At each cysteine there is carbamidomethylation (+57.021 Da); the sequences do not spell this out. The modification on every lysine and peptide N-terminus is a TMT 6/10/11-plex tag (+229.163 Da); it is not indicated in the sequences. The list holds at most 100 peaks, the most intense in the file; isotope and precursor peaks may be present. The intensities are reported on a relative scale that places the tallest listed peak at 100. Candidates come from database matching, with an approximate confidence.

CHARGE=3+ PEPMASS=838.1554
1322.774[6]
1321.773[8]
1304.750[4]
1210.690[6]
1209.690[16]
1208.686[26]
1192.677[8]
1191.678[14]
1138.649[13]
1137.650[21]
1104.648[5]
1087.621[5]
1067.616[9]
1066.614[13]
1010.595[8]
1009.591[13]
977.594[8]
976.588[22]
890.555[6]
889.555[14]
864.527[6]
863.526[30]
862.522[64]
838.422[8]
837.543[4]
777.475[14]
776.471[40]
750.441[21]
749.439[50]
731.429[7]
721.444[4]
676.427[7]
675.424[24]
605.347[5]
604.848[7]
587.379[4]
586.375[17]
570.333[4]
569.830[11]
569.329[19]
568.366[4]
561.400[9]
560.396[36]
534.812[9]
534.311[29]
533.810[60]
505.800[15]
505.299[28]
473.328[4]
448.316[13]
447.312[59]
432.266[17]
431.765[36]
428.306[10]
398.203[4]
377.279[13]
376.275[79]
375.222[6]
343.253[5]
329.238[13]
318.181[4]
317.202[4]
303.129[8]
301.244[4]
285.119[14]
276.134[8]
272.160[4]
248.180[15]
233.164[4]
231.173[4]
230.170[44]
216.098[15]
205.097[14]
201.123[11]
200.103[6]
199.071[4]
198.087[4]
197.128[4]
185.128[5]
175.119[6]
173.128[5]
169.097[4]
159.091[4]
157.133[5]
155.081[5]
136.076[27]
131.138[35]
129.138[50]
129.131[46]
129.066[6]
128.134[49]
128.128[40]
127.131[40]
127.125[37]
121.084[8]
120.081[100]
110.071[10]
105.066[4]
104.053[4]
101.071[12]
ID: VVGTYLFGAAISQSLTDLAK 99%
Molecular formula: C110[13C]8H192N24[15N]2O33; Matched intensity: 80%; Cleavages seen: 18 of 19; From protein: Phospholipid phosphatase 2 (PLPP2, I3IXV1); Position in protein: 101-120; Precursor neutral mass: 2511.444 Da; Order taken from the database: G3-T4
Annotation: imm Q at 101.071, imm F at 120.081, imm F+i at 121.084, reporter ion at 127.125, reporter ion at 127.131, reporter ion at 128.128, reporter ion at 128.134, GA internal at 129.066, reporter ion at 129.131, reporter ion at 129.138, reporter ion at 131.138, imm Y at 136.076, AI-28 internal at 157.133, IS-28 internal at 173.128, AI internal at 185.128, SQ-18 internal at 198.087, GAA internal at 200.103, IS internal at 201.123, FG internal at 205.097, SQ internal at 216.098, whole tag at 230.170, whole tag+i at 231.173, AIS internal at 272.160, FGA internal at 276.134, SQS-18 internal at 285.119, a1 at 301.244, SQS internal at 303.129, LFG internal at 318.181, b1 at 329.238, y1 at 376.275, y1+i at 377.279, b2 at 428.306, y2 at 447.312, y2+i at 448.316, y3 at 560.396, y3+i at 561.400, b4-18 at 568.366, b4 at 586.375, b4+i at 587.379, y4 at 675.424, y4+i at 676.427, a5 at 721.444, b5-18 at 731.429, b5 at 749.439, b5+i at 750.441, y5 at 776.471, y5+i at 777.475, b6 at 862.522, b6+i at 863.526, b6+2i at 864.527, y6 at 889.555, y6+i at 890.555, y7 at 976.588, y7+i at 977.594, b7 at 1009.591, b7+i at 1010.595, b8 at 1066.614, b8+i at 1067.616, y8-17 at 1087.621, y8 at 1104.648, b9 at 1137.650, b9+i at 1138.649, y9 at 1191.678, y9+i at 1192.677, b10 at 1208.686, b10+i at 1209.690, b10+2i at 1210.690, y10 at 1304.750, b11 at 1321.773, b11+i at 1322.774

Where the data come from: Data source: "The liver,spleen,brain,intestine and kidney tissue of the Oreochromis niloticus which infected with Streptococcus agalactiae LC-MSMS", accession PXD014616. Sample from Oreochromis niloticus niloticus. The sample: fraction: 10. Digest: trypsin. Peptides were fragmented with HCD and the spectra were recorded on Q Exactive.